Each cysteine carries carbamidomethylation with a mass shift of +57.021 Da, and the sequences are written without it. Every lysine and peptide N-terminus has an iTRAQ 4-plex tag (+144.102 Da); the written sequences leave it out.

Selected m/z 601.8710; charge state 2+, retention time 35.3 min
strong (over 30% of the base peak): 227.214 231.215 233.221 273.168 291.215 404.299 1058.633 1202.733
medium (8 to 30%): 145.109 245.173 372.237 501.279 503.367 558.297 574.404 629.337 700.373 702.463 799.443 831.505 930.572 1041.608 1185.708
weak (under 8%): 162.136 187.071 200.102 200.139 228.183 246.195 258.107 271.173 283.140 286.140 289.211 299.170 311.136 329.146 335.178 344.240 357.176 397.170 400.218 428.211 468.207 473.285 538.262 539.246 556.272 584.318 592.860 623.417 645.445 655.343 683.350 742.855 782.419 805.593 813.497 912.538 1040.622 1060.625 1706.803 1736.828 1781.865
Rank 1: QVEGAAVLK
Assignment confidence: secure, 99%
Modified residues: only the fixed ones | Molecular formula: C48[13C]6H95N13[15N]2O15 | Error: +0.0 ppm | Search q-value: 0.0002 | Observed mass: 1201.727 Da | Order not shown by the fragments: none
Matched peaks: intact tag (145.11), internal EG (187.07), internal GAA (200.10), a1 (245.17), internal EGA (258.11), b1 (273.17), internal VEG (286.14), y1 (291.22), internal GAAV (299.17), internal EGAA (329.15), a2 (344.24), internal VEGA (357.18), b2 (372.24), y2 (404.30), a3 (473.29), b3 (501.28), y3 (503.37), b4 (558.30), y4 (574.40), precursor-H2O(2+) (592.86), b5 (629.34), y5 (645.45), b6-NH3 (683.35), b6 (700.37), y6 (702.46), b7-NH3 (782.42), b7 (799.44), y7-H2O (813.50), y7 (831.51), y8 (930.57), precursor (1202.73)

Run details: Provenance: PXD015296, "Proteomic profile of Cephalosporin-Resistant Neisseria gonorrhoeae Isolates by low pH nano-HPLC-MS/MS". The sample derives from Neisseria gonorrhoeae. Digested with trypsin. Which instrument? Q Exactive.